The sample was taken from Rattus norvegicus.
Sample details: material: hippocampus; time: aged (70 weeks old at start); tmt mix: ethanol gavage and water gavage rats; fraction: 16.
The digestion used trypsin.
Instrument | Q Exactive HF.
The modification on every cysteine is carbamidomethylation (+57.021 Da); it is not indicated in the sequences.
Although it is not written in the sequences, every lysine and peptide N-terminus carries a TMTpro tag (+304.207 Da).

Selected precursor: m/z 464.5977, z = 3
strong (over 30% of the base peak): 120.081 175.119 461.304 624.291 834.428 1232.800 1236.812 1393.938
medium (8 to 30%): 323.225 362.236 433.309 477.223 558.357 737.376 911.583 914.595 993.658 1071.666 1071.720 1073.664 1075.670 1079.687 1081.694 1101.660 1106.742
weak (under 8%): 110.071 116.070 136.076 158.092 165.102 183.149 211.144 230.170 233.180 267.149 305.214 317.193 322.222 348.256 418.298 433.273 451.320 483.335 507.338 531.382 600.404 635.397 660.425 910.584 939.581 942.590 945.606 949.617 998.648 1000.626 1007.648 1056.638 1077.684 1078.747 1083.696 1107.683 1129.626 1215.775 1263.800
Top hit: GVPPLFCAAR
Confidence in the match: almost certain, 99%
Mods: only the fixed ones; Theoretical neutral mass: 1390.7716 Da; Error: -0.2 ppm; Share of listed intensity explained: 40%; Protein: Protein TANC1 (Tanc1, Q6F6B3); Organism: Rattus norvegicus; Precursor neutral mass: 1390.771 Da; Residues whose order the peaks leave open: none
Labelled peaks: 461.30 is b2, 834.43 is y7, 624.29 is y5, 120.08 is imm. F, 175.12 is y1, 362.24 is b1, 433.31 is a2, 737.38 is y6, 477.22 is y4, 558.36 is b3, 305.21 is whole tag, 158.09 is y1-NH3, 317.19 is y3